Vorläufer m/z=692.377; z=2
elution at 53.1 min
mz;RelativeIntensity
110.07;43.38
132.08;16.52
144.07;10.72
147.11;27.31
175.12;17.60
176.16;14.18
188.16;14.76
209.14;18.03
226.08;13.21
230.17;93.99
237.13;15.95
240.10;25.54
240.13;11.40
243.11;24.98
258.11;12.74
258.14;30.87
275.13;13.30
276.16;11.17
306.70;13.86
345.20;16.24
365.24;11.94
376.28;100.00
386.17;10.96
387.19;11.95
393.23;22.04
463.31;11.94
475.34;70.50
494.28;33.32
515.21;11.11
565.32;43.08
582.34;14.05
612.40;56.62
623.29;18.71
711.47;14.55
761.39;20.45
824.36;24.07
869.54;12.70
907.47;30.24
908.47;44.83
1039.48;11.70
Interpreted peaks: y1 376.28; y2 475.34; y3 612.40; y4 711.47; y6 869.54; b1 144.07; b2 258.11; b3 386.17; b4 515.21; b2-H2O 240.10; int(SAV-H2O) 240.13; int(SAV) 258.14; int(ESAV) 387.19; imm(H) 110.07; tag ion 230.17
What it could be:
1) [Acetyl]-TNQESAVHVK[TMT6plex] - confident
Formula: C56[13C]4H99N16[15N]O20
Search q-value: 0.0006
Protein match: Isoform 1 of Cytosolic 5'-nucleotidase 3A (NT5C3A, Q9H0P0-1)
Position in protein: 2-11
Protein's organism: Homo sapiens
Precursor neutral mass: 1382.739 Da
Likely co-fragmented peptide: [TMT6plex]-DYDSNLNASR, 2+, precursor 692.34. Ions: y1 175.12; b3 623.29; y7 761.39; b5 824.36; y9 1039.48

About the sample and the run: The biological source of the sample is Homo sapiens. Protein digestion was performed with trypsin. Which instrument? Q Exactive.